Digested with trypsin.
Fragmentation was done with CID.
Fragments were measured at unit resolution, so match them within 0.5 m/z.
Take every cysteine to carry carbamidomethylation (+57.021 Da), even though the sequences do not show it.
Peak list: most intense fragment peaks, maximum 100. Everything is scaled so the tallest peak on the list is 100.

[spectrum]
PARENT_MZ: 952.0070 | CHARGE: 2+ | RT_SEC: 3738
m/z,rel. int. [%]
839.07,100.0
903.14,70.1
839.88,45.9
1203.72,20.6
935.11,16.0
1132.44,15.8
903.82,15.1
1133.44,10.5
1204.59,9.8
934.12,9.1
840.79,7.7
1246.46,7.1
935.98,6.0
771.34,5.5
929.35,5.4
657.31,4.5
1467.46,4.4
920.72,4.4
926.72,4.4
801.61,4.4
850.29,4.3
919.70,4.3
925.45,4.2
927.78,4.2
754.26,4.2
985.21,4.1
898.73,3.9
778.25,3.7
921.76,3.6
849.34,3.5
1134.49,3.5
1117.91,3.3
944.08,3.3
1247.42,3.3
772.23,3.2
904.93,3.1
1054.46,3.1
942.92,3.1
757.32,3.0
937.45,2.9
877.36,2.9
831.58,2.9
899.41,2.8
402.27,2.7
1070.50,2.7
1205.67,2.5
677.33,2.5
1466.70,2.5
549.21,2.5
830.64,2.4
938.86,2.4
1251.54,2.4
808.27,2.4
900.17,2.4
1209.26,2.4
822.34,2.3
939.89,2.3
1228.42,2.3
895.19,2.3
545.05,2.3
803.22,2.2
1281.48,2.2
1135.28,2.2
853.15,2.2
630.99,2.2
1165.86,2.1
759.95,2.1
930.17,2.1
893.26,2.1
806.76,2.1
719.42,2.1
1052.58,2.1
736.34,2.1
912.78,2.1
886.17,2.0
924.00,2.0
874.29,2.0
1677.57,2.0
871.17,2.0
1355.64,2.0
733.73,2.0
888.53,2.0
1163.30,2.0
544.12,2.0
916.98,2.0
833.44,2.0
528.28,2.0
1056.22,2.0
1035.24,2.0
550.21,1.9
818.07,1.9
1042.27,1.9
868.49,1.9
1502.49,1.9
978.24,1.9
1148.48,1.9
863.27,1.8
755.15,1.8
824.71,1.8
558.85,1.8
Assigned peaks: {"402.27": "y3", "549.21": "y4", "677.33": "y5", "778.25": "y6", "849.34": "y7", "1132.44": "y10", "1246.46": "y11", "1466.70": "y13", "733.73": "y13^2", "839.07": "y15^2", "657.31": "b6", "771.34": "b7", "868.49": "b8", "925.45": "b9", "1054.46": "b10", "754.26": "b7-NH3", "942.92": "prec-H2O^2", "755.15": "b7-NH3+i", "772.23": "b7+i", "1133.44": "y10+i", "1247.42": "y11+i"}
Proposed peptide: ILPIGYNPGEATQFVQR (confidence 0.99)
Modifications: none
Formula: C87H135N23O25
Share of listed intensity explained: 33%
Bonds covered: 11 of 16
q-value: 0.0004
Observed mass: 1901.999 Da
Residues the ladder does not order: P3-I4, G5-Y6, V15-R17